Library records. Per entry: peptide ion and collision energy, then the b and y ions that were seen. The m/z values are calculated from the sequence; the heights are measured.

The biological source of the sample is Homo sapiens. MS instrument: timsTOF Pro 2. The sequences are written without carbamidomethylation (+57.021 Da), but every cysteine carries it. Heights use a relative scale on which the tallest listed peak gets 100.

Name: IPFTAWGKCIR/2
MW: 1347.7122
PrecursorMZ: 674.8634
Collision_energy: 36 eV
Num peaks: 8
211.14 92 b2
358.21 75 b3
459.26 64 b4
530.30 100 b5
819.43 66 y6
890.47 33 y7
991.51 55 y8
1138.58 52 y9

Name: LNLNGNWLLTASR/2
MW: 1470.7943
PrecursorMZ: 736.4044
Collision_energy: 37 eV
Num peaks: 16
228.13 100 b2
262.15 59 y2
333.19 34 y3
341.22 73 b3
434.24 51 y4
455.26 12 b4
547.32 31 y5
626.33 27 b6
660.40 80 y6
812.40 22 b7
846.48 90 y7
960.53 14 y8
1017.55 80 y9
1131.59 44 y10
1244.67 31 y11
1358.72 14 y12

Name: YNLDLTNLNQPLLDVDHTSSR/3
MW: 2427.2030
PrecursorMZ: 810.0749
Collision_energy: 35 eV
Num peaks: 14
458.71 53 y8++
506.22 31 b4
620.32 44 y11++
801.38 71 y7
854.93 82 y15++
905.46 44 y16++
947.48 8 b8
962.00 20 y17++
1019.51 68 y18++
1076.06 52 y19++
1133.08 100 y20++
1142.58 42 y10
1189.58 29 b10
1239.63 46 y11

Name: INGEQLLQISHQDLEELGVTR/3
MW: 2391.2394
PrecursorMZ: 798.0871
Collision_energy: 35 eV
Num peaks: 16
228.13 60 b2
414.20 33 b4
542.26 25 b5
545.34 58 y5
655.34 61 b6
748.89 100 y13++
803.43 77 y7
812.92 72 y14++
869.46 73 y15++
896.48 47 b8
926.00 22 y16++
990.03 58 y17++
1031.54 100 y9
1054.55 21 y18++
1140.08 89 y20++
1383.69 33 y12

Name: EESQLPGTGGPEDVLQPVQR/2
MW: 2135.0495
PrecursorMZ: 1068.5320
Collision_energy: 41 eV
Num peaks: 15
303.18 100 y2
474.18 76 b4
499.30 92 y4
587.27 100 b5
627.36 65 y5
740.44 47 y6
741.34 81 b7
954.54 82 y8
956.43 52 b10
1053.48 65 b11
1180.63 33 y10
1237.65 38 y11
1294.68 52 y12
1549.80 13 y15
1637.77 46 b16

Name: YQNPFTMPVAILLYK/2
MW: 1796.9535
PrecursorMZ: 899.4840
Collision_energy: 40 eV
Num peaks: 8
292.13 79 b2
406.17 91 b3
720.47 65 y6
882.38 27 b7
916.59 25 y8
1047.63 26 y9
1148.67 85 y10
1392.80 100 y12

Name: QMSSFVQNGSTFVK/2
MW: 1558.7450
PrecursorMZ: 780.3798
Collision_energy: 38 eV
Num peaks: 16
260.11 100 b2
347.14 93 b3
393.25 50 y3
434.17 71 b4
494.30 45 y4
581.33 42 y5
638.35 53 y6
752.39 37 y7
808.37 23 b7
880.45 65 y8
979.52 39 y9
1066.46 54 b10
1126.59 34 y10
1213.62 65 y11
1300.65 11 y12
1431.69 22 y13

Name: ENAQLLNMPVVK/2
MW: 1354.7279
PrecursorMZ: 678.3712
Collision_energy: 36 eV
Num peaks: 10
246.18 67 y2
442.30 73 y4
556.27 59 b5
573.34 100 y5
669.36 37 b6
687.39 41 y6
800.47 73 y7
913.55 24 y8
914.44 78 b8
1041.61 71 y9

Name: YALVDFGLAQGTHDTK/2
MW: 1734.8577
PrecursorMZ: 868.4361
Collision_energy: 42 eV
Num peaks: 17
235.11 80 b2
248.16 46 y2
348.19 69 b3
447.26 36 b4
500.25 25 y4
562.29 61 b5
658.32 56 y6
766.38 67 b7
786.37 66 y7
857.41 66 y8
970.50 72 y9
1027.52 55 y10
1078.56 48 b10
1174.59 84 y11
1289.61 45 y12
1388.68 54 y13
1488.71 100 b14

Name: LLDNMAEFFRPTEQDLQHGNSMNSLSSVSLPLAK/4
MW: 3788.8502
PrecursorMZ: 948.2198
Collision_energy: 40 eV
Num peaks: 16
227.18 100 b2
428.29 59 y4
587.29 54 b5
619.31 98 b10++
628.40 88 y6
658.32 10 b6
727.47 13 y7
814.50 78 y8
901.54 86 y9
934.43 24 b8
1101.65 75 y11
1113.56 82 y21++
1179.05 92 b20++
1215.69 26 y12
1288.09 39 b22++
1388.63 65 b24++

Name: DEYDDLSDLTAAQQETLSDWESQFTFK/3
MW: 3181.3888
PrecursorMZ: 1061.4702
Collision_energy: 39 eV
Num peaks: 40
245.08 42 b2
395.23 31 y3
408.14 41 b3
523.17 29 b4
536.76 60 y8++
542.30 37 y4
637.79 40 y10++
638.19 31 b5
670.36 40 y5
694.33 56 y11++
744.85 59 y12++
751.28 42 b6
757.39 100 y6
838.31 34 b7
873.40 50 y14++
886.43 47 y7
937.43 79 y15++
953.34 31 b8
972.95 34 y16++
1008.47 8 y17++
1058.99 57 y18++
1066.42 62 b9
1072.51 42 y8
1115.54 33 y19++
1167.47 38 b10
1173.05 32 y20++
1187.54 56 y9
1216.57 61 y21++
1238.51 58 b11
1273.11 38 y22++
1274.57 57 y10
1309.54 29 b12
1330.62 35 y23++
1387.65 21 y11
1388.14 21 y24++
1437.60 27 b13
1488.70 25 y12
1565.66 15 b14
1617.74 21 y13
1694.70 16 b15

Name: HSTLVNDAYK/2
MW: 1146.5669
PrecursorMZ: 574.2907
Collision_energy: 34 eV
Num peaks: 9
310.18 100 y2
538.30 89 b5
610.28 73 y5
652.34 15 b6
709.35 18 y6
767.37 85 b7
838.41 61 b8
923.48 98 y8
1010.52 18 y9

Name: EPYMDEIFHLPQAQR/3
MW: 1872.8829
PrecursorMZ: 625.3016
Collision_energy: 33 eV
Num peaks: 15
300.17 38 y5++
425.24 28 y7++
498.77 29 y8++
502.27 11 y4
599.33 64 y5
619.84 41 y10++
636.23 44 b5
677.35 27 y11++
712.41 100 y6
742.87 41 y12++
824.40 20 y13++
849.47 26 y7
996.54 10 y8
1025.43 3 b8
1353.69 21 y11

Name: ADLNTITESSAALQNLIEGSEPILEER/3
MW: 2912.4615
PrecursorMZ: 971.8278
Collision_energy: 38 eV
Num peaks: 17
378.72 89 y6++
433.20 100 y3
515.25 47 b5
546.29 43 y4
628.33 92 b6
756.43 29 y6
870.46 79 y15++
885.47 55 y7
945.45 42 b9
972.50 38 y8
985.02 65 y18++
1029.52 55 y9
1103.52 45 b11
1143.58 62 y21++
1158.56 36 y10
1271.65 71 y11
1642.83 34 b16